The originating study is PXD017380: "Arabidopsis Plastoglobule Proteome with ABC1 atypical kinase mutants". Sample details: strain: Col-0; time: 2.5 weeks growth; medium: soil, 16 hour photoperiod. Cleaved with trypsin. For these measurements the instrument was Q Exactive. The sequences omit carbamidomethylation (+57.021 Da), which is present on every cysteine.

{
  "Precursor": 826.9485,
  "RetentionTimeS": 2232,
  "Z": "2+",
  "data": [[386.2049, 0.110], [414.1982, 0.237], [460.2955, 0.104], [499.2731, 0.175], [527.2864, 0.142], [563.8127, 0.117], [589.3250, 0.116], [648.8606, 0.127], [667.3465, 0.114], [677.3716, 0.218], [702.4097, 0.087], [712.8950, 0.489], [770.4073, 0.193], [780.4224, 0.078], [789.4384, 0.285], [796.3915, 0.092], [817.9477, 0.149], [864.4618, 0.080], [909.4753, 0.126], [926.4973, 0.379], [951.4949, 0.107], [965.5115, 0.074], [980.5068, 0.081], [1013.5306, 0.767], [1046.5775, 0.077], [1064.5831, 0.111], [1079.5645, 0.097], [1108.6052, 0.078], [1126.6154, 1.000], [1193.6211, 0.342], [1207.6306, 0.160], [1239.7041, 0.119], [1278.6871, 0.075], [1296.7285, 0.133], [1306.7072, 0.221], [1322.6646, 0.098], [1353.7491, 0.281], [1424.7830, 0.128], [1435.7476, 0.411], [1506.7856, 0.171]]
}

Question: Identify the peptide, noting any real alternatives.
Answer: LDAGGILSHSIELEAK
Posterior probability: 0.99

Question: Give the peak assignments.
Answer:
  589.33 y5
  702.41 y6
  789.44 y7
  926.50 y8
  1013.53 y9
  1126.62 y10
  563.81 y10^2
  1239.70 y11
  1296.73 y12
  648.86 y12^2
  1353.75 y13
  677.37 y13^2
  1424.78 y14
  712.90 y14^2
  770.41 y15^2
  414.20 b5
  527.29 b6
  864.46 b9
  951.49 b10
  1064.58 b11
  1193.62 b12
  1306.71 b13
  1435.75 b14
  1506.79 b15
  909.48 y8-NH3
  1108.61 y10-H2O
  1046.58 b11-H2O
  386.20 a5
  817.95 precursor-H2O^2

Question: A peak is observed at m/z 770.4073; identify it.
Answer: Peak m/z 770.4073 -> y15^2: the last 15 residues (DAGGILSHSIELEAK), charge 2+.